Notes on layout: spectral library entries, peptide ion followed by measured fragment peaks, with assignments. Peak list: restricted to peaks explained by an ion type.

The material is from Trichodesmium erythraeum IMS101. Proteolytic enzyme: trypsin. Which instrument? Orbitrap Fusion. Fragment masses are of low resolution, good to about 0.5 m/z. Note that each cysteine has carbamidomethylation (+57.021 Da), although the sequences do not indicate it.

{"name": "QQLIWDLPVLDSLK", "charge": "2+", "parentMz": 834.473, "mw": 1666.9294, "peak_list": [[771.46, 999, "y7"], [353.06, 979, "b3-NH3"], [575.26, 627, "y5"], [884.51, 597, "y8"], [352.18, 579, "b3-H2O"], [240.15, 569, "b2-NH3"], [1185.55, 531, "y10"], [442.97, 465, "y8²⁺"], [239.02, 446, "b2-H2O"], [257.10, 418, "b2"], [462.14, 398, "y4"], [1298.63, 359, "y11"], [159.10, 357, "Imm-W"], [772.39, 347, "y7 iso1"], [347.17, 336, "y3"]]}
Chance of being right: 0.99